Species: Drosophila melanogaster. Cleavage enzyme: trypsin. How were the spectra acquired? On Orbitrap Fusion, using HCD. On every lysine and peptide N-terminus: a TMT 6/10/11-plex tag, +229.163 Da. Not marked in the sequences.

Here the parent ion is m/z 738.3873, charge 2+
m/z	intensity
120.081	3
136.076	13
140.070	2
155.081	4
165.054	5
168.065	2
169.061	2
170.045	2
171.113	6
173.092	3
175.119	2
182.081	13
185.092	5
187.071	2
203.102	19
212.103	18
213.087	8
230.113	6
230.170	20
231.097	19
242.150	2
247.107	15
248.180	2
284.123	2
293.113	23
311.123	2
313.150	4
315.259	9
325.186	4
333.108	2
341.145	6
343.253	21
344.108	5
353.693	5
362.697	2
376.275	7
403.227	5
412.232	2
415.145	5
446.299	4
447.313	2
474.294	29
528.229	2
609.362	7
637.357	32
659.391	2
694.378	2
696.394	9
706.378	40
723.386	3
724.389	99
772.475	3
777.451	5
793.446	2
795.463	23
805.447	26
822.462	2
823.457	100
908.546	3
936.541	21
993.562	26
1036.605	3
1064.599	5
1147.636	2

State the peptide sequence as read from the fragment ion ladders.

The neutral mass is 1474.760 Da for the 2+ precursor at m/z 738.3873.

For the b series, read from the N-terminus and start from a proton (1.007):
b1 343.253: +342.246 = L/I with the terminal +229.16
b2 474.294: +131.041 = M
b3 637.357: +163.063 = Y
b4 724.389: +87.032 = S
b5 823.457: +99.068 = V
b6 936.541: +113.084 = L/I
b7 993.562: +57.021 = G
b8 1064.599: +71.037 = A
Beyond the last b ion, up to the whole peptide (MH+, less water): 393.16 = a stretch that the mass alone does not identify

Combined: LMYSVLGA<gap 393.16>. These steps give only the mass of each gap. L is written for L/I.

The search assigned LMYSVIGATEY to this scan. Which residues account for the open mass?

393.16 Da is TEY, whose residues add up to 393.154.
Calculated mass 1474.758 Da; observed 1474.760 Da.

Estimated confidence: confident, 99%
Peak labels:
- 823.457: b5+
- 724.389: b4+
- 706.378: b4-H2O+
- 637.357: b3+
- 474.294: b2+
- 805.447: b5-H2O+
- 993.562: b7+
- 795.463: a5+
- 293.113: y2-H2O+
- 936.541: b6+
- 343.253: b1+
- 230.170: cleaved tag
- 231.097: internal-TE
- 203.102: internal-TE-CO
- 212.103: internal-GAT-H2O
- 182.081: y1+
- 136.076: immonium Y
- 696.394: a4+
- 315.259: a1+
- 213.087: internal-TE-H2O
- 609.362: a3+
- 230.113: internal-GAT
- 171.113: internal-IG
- 1064.599: b8+
- 155.081: internal-AT-H2O
- 446.299: a2+
- 908.546: a6+
- 173.092: internal-AT
- 1036.605: a8+
- 1147.636: b9-H2O+
- 242.150: internal-IGA
- 311.123: y2+